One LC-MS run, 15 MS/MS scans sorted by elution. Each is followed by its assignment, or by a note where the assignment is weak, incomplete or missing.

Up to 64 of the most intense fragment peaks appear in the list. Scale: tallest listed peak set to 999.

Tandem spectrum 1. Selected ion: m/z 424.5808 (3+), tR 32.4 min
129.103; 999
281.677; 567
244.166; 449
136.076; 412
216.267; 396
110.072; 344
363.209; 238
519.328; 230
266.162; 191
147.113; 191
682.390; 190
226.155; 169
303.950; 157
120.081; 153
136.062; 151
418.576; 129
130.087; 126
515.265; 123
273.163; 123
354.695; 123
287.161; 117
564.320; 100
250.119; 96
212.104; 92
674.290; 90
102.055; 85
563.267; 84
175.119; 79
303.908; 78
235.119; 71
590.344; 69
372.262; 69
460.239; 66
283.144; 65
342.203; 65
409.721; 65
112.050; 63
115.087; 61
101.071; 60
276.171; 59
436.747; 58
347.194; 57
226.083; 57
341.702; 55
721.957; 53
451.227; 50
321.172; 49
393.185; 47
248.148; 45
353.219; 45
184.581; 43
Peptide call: HKPNIYFKPK [99%]
Peak identities: y1 = 147.11, y2 = 244.17, y3 = 372.26, y4 = 519.33, y5 = 682.39, y5 2+ = 341.70, b2 = 266.16, b3 = 363.21, b5 = 590.34, y1-H2O = 129.10, y1-NH3 = 130.09, y2-H2O = 226.16, b2-H2O = 248.15, b4-NH3 = 460.24, b5-NH3 2+ = 287.16, prec-H2O 3+ = 418.58, internal PN = 212.10, internal FK = 276.17, imm H = 110.07, imm F = 120.08, imm Y = 136.08

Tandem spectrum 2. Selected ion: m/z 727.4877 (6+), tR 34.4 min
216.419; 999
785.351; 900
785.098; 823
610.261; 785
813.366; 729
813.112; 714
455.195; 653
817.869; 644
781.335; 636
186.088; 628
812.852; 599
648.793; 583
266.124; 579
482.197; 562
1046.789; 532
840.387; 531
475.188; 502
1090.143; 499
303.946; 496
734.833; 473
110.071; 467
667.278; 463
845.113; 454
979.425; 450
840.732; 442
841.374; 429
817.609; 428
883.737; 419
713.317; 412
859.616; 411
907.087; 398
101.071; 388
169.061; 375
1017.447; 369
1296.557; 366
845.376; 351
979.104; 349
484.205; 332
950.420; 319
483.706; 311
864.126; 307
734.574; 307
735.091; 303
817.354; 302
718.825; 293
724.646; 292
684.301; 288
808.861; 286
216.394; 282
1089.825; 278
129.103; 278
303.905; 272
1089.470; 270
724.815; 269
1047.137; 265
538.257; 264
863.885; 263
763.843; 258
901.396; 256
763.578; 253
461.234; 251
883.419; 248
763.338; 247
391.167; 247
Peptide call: HQSEQGNQGQESDSEAEGEDKAAGSKEHIPHTEQQDQEGK [90%]
Peak identities: y4 = 461.23, y11 = 1296.56, y11 2+ = 648.79, y23 3+ = 840.39, y24 3+ = 883.42, y25 3+ = 907.09, y27 3+ = 979.10, y28 3+ = 1017.45, y30 3+ = 1089.47, b2 = 266.12, b4 = 482.20, b5 = 610.26, b6 = 667.28, b7 = 781.34, b7 2+ = 391.17, b8 2+ = 455.20, b9 2+ = 483.71, y1-H2O = 129.10, b9-NH3 2+ = 475.19, prec-NH3 6+ = 724.65, imm Q = 101.07, imm H = 110.07, b9 2+ isotope = 484.21, prec-NH3 6+ isotope = 724.82

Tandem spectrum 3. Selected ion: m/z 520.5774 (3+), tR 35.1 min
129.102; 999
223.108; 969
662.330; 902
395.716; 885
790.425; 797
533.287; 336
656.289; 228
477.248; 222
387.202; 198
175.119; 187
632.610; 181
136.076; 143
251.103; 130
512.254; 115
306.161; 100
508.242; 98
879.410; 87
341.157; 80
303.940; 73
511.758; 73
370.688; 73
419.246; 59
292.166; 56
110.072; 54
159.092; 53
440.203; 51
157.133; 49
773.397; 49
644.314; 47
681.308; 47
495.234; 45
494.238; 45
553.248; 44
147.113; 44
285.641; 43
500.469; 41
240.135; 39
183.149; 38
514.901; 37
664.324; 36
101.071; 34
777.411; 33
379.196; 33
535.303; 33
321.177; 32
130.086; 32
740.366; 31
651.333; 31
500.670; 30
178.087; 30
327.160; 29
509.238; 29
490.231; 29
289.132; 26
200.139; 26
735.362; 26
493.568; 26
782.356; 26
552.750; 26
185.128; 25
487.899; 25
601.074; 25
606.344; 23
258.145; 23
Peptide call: SRDHGQPGYNSWR [90%]
Peak identities: y1 = 175.12, y6 = 782.36, y7 = 879.41, b5 = 553.25, b6 = 681.31, b6 2+ = 341.16, y8-H2O 2+ = 495.23, prec-NH3 3+ = 514.90, imm Q = 101.07, imm H = 110.07, imm Y = 136.08, imm W = 159.09
Likely also present: SYKENIMR, charge 2, m/z 520.77; its peaks: b2 = 251.10, y2 = 306.16, b3 = 379.20, y3 = 419.25, b4 = 508.24, y4 = 533.29, y5 = 662.33, y6 = 790.43

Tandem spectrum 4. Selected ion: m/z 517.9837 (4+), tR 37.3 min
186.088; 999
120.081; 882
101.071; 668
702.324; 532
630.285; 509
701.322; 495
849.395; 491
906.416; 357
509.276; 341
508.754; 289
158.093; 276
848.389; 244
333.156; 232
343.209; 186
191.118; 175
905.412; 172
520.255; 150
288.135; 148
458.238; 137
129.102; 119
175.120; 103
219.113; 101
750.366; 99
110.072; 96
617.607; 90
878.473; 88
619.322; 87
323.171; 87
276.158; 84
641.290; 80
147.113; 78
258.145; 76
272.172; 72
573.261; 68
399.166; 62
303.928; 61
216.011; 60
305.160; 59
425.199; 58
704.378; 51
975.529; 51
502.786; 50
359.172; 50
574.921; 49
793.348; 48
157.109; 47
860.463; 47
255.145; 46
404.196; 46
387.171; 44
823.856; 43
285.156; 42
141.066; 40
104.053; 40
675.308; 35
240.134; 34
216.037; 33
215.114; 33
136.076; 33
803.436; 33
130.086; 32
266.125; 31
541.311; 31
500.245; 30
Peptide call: FAAGHDAEGSQSHVHFDEK [90%]
Peak identities: y1 = 147.11, y2 = 276.16, y5 = 675.31, y14 2+ = 793.35, y15 3+ = 574.92, y17 3+ = 617.61, y18 3+ = 641.29, b2 = 219.11, y1-H2O = 129.10, y1-NH3 = 130.09, y2-H2O = 258.15, a2 = 191.12, imm Q = 101.07, imm H = 110.07, imm F = 120.08

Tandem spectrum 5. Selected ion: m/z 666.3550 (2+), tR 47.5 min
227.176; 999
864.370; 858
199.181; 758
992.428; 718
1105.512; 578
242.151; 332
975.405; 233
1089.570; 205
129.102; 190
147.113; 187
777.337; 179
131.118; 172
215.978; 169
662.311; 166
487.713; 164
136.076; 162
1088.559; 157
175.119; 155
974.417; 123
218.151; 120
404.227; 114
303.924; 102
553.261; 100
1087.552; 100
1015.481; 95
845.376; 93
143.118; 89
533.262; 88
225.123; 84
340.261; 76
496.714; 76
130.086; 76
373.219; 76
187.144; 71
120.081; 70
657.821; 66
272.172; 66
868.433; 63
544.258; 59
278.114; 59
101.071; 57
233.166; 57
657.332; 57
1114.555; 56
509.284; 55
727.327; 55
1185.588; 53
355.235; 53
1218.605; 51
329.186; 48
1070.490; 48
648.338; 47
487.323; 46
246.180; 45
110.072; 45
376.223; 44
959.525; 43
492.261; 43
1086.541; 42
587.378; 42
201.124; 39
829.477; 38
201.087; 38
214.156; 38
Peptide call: LAREEMDVAVAK [90%]
Peak identities: y1 = 147.11, y2 = 218.15, y5 = 487.32, y11 = 1218.61, b7 = 845.38, b9 = 1015.48, b10 = 1114.56, b11 = 1185.59, y1-H2O = 129.10, y1-NH3 = 130.09, y2-NH3 = 201.12

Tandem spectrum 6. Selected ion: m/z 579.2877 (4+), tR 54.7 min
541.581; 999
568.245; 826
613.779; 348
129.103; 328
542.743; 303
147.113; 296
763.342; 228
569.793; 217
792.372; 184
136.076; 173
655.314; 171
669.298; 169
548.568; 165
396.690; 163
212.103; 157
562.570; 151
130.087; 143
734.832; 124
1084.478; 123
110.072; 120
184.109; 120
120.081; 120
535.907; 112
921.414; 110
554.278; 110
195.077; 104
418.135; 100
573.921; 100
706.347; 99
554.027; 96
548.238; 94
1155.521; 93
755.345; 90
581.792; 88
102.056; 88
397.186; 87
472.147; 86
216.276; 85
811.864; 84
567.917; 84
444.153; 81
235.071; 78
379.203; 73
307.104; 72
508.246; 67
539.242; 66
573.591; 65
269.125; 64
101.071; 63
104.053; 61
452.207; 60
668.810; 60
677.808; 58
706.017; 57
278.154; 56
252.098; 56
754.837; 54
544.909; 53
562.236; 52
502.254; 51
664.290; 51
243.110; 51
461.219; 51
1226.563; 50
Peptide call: TPSVESHALTEPMEDKNISTK [60%]
Peak identities: y1 = 147.11, y10 2+ = 581.79, y19 3+ = 706.02, y20 4+ = 554.03, b14 2+ = 755.35, y1-H2O = 129.10, y1-NH3 = 130.09, imm E = 102.06, imm M = 104.05, imm H = 110.07, y20 4+ isotope = 554.28, y19 3+ isotope = 706.35
Likely also present: NPGNQAAYEHFETMK, charge 3, m/z 579.60; its peaks: b2 = 212.10, b3 = 269.13, y2 = 278.15, y3 = 379.20, y4 = 508.25, y5 = 655.31, y6 = 792.37, y7 = 921.41, y8 = 1084.48, y9 = 1155.52

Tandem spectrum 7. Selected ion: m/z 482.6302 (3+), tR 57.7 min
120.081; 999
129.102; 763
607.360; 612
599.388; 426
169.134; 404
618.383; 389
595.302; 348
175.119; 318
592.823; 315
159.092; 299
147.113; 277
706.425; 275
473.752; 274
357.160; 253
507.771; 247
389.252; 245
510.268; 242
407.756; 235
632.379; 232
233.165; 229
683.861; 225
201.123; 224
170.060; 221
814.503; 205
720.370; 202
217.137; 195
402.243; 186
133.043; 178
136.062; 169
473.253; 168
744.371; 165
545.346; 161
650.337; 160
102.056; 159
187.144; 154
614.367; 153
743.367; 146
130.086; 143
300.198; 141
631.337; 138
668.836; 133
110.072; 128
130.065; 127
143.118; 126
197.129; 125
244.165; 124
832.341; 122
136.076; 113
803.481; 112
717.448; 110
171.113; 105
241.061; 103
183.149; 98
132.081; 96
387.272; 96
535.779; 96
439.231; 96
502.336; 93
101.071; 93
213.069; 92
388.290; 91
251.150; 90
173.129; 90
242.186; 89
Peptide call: KVVAFSPVTELKK [99%]
Peak identities: y1 = 147.11, y3 = 388.29, y5 = 618.38, y6 = 717.45, y7 = 814.50, y7 2+ = 407.76, b5 = 545.35, b6 = 632.38, y1-H2O = 129.10, y1-NH3 = 130.09, b6-H2O = 614.37, imm E = 102.06, imm F = 120.08
Likely also present: C[+57.0215]PVGYVLR, charge 2, m/z 482.26; its peaks: y1 = 175.12, b3 = 357.16, y3 = 387.27, y5 = 607.36, y6 = 706.43, y7 = 803.48

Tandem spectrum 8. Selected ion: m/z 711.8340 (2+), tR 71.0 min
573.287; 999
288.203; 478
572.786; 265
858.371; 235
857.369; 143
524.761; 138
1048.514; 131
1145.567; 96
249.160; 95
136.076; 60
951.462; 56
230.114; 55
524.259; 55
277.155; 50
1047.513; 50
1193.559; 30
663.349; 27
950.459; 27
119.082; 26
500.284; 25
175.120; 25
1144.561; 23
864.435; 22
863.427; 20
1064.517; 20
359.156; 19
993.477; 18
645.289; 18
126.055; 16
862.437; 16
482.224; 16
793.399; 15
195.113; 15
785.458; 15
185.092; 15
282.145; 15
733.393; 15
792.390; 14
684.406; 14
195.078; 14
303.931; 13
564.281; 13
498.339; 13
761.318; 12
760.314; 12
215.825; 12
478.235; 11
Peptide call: TQEAMEAALAMEK [90%]
Peak identities: y4 = 478.24, y7 = 733.39, y8 = 862.44, y9 = 993.48, y10 = 1064.52, y11 = 1193.56, b2 = 230.11, b3 = 359.16, b7 = 761.32
Likely also present: LYPPSAEYPDLR, charge 2, m/z 710.86; its peaks: y1 = 175.12, b2 = 277.16, y2 = 288.20, y4 = 500.28, y5 = 663.35, y6 = 792.39, y7 = 863.43, y8 = 950.46, y9 = 1047.51, y10 = 1144.56

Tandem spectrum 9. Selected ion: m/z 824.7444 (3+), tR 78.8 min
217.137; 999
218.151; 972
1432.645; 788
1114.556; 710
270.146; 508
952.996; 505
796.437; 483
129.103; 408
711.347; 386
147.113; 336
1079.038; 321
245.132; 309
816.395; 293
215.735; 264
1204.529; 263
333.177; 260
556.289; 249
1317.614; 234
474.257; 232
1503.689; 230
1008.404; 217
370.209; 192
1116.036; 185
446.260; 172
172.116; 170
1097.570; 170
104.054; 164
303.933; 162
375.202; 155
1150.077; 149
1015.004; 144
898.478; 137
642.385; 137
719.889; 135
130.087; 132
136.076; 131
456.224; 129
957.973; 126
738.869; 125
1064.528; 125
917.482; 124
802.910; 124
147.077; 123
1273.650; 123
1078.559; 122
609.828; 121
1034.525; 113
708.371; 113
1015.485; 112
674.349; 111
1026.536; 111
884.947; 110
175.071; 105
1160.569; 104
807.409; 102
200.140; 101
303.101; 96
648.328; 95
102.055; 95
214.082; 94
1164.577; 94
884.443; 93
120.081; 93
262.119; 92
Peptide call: MIAGANFYIVGRDPAGMPHPETK [90%]
Peak identities: y1 = 147.11, y4 = 474.26, y6 = 708.37, y10 = 1064.53, y15 2+ = 802.91, y16 2+ = 884.44, y17 2+ = 957.97, y18 2+ = 1015.00, y20 2+ = 1079.04, y21 2+ = 1114.56, b2 = 245.13, y1-H2O = 129.10, y1-NH3 = 130.09, y12-H2O = 1317.61, a2 = 217.14, imm E = 102.06, imm M = 104.05, imm F = 120.08, imm Y = 136.08, y16 2+ isotope = 884.95

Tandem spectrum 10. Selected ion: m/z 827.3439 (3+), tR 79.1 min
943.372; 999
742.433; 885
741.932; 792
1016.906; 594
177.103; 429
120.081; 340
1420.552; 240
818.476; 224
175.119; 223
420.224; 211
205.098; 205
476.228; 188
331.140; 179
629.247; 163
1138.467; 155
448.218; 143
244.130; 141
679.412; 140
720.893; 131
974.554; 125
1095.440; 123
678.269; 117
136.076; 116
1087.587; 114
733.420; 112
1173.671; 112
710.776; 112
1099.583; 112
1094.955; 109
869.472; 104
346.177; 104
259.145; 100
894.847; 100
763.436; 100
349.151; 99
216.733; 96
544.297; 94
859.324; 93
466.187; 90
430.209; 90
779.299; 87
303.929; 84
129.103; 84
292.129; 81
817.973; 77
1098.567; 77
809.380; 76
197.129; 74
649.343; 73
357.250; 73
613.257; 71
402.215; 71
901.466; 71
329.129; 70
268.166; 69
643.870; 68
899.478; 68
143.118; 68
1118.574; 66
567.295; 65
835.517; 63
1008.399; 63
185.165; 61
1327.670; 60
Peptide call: GFSGVFPAC[+57.0215]HPC[+57.0215]HAC[+57.0215]FGDWDR [99%]
Peak identities: y1 = 175.12, y3 = 476.23, y11 = 1420.55, y11 2+ = 710.78, y13 2+ = 859.32, y14 2+ = 894.85, y15 2+ = 943.37, y16 2+ = 1016.91, y18 2+ = 1094.96, y19 2+ = 1138.47, b2 = 205.10, b3 = 292.13, b4 = 349.15, b5 = 448.22, y8-H2O = 1008.40, b4-H2O = 331.14, b5-H2O = 430.21, a2 = 177.10, a5 = 420.22, internal SGV = 244.13, internal PAC[+57.0215] = 329.13, internal PAC[+57.0215]H = 466.19, imm F = 120.08

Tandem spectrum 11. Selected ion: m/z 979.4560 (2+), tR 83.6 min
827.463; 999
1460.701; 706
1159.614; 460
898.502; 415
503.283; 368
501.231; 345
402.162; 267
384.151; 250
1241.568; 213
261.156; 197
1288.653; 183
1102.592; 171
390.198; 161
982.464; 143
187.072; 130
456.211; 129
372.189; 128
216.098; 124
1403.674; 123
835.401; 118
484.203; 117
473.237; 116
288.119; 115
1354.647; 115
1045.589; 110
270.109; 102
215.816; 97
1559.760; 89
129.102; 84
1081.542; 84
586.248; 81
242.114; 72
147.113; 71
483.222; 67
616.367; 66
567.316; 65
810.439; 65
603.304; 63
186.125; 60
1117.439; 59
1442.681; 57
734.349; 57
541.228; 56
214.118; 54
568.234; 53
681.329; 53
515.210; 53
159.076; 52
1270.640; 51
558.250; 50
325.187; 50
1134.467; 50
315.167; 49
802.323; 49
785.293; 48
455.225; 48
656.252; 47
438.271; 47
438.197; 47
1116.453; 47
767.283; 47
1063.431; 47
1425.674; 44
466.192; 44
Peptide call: GTTEGSAIC[+57.0215]VFTMNDVQK [90%]
Peak identities: y1 = 147.11, y5 = 603.30, y6 = 734.35, y7 = 835.40, y8 = 982.46, y9 = 1081.54, y10 = 1241.57, y11 = 1354.65, y12 = 1425.67, b2 = 159.08, y1-H2O = 129.10, b3-H2O = 242.11, b6-H2O = 515.21, b7-H2O = 586.25

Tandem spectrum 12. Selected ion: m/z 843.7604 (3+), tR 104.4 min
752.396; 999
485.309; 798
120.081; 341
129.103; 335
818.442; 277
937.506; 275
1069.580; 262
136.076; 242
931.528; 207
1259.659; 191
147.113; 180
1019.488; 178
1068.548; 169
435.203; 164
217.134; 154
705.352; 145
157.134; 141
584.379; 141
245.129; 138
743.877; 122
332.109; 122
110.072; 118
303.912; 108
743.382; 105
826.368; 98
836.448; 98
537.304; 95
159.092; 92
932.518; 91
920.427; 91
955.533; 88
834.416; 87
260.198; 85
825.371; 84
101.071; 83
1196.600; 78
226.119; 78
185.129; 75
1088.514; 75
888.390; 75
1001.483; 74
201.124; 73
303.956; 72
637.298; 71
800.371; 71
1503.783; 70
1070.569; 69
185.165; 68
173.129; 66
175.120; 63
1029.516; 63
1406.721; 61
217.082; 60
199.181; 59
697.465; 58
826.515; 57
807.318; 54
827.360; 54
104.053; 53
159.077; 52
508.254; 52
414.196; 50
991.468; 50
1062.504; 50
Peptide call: KYNDALIISEDAQMTDALNYLK [90%]
Peak identities: y1 = 147.11, y2 = 260.20, y4 = 537.30, y7 = 836.45, y8 = 937.51, y9 = 1068.55, y10 = 1196.60, b6 = 705.35, b7 = 818.44, b8 = 931.53, y1-H2O = 129.10, internal SED = 332.11, internal NDAL = 414.20, imm Q = 101.07, imm M = 104.05, imm Y = 136.08

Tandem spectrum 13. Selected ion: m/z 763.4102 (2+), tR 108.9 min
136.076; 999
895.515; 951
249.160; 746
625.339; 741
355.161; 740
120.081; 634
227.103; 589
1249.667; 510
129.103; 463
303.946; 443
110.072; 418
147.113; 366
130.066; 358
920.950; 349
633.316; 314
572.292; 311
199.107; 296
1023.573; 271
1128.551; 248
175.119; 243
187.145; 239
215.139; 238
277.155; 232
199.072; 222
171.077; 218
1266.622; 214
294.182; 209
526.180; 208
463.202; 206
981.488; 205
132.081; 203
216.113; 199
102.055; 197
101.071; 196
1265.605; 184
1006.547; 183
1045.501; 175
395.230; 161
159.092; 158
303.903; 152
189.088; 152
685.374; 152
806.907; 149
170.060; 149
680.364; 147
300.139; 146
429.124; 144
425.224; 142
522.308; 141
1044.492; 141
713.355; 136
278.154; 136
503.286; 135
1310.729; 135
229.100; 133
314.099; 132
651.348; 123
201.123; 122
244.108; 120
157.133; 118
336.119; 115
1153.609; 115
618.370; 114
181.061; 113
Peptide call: IYPEQPIIFFMK [99%]
Peak identities: y1 = 147.11, y2 = 278.15, y3 = 425.22, y4 = 572.29, y5 = 685.37, y7 = 895.52, y8 = 1023.57, y10 = 1249.67, y10 2+ = 625.34, b2 = 277.16, y1-H2O = 129.10, y8-NH3 = 1006.55, a2 = 249.16, internal PEQ = 355.16, internal PIIFF = 618.37, imm Q = 101.07, imm E = 102.06, imm F = 120.08, imm Y = 136.08

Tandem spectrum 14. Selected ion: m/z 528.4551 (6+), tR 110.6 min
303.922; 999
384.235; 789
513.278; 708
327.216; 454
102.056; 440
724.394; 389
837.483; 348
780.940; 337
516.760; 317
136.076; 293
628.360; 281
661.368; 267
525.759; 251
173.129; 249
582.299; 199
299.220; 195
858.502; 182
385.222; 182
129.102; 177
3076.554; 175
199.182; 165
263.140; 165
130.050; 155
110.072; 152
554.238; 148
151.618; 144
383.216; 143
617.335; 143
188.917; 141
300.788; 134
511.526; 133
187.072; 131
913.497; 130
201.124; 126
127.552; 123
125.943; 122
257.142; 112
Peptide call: RGLGEAGGHSQIESILITIKDDTIYLTHK [90%]
Peak identities: y3 = 385.22, y5 = 661.37, y10 2+ = 617.34, y12 2+ = 724.39, y13 2+ = 780.94, y14 2+ = 837.48, b3 = 327.22, b4 = 384.24, b5 = 513.28, b5 2+ = 257.14, b11 2+ = 525.76, b12 2+ = 582.30, y1-H2O = 129.10, b11-H2O 2+ = 516.76, a3 = 299.22, internal SI-CO = 173.13, internal GE = 187.07, internal SI = 201.12, imm E = 102.06, imm H = 110.07, imm Y = 136.08

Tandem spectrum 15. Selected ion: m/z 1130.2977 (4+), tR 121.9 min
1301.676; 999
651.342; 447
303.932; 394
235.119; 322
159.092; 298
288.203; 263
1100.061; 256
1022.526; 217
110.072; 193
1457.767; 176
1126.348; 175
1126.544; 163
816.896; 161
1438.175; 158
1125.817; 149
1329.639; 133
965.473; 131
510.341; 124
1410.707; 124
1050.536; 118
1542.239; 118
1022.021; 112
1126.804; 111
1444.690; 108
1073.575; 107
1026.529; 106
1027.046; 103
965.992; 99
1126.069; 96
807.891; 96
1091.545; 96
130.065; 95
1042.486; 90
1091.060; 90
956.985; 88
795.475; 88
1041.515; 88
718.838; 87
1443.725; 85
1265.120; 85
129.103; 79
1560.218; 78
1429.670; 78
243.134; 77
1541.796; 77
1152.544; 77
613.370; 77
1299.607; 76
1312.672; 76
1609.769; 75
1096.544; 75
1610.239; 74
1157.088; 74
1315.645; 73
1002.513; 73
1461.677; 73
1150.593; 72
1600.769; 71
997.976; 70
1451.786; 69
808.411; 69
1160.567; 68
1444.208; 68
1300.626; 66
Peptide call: HPQELLTSMDFHPVPSIIGVNTDEC[+57.0215]GWGVPMFMGLDHIIK [90%]
Peak identities: y4 = 510.34, y7 = 795.48, y9 = 1073.58, y11 = 1301.68, y11 2+ = 651.34, y13 = 1457.77, b2 = 235.12, b10 = 1152.54, b11 = 1299.61, b12 2+ = 718.84, b14 2+ = 816.90, b17 2+ = 965.47, b18 2+ = 1022.02, b19 2+ = 1050.54, b20 2+ = 1100.06, b21 2+ = 1157.09, b23 2+ = 1265.12, b24 2+ = 1329.64, b26 2+ = 1438.18, y1-H2O = 129.10, b14-H2O 2+ = 807.89, b20-H2O 2+ = 1091.06, b20-NH3 2+ = 1091.55, b26-NH3 2+ = 1429.67, internal EL = 243.13, imm H = 110.07, imm W = 159.09, b18 2+ isotope = 1022.53

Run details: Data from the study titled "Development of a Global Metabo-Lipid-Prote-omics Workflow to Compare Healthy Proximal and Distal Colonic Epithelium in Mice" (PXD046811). Sample: Mus musculus. Digested with trypsin. Fragmentation: HCD; instrument: Q Exactive HF-X.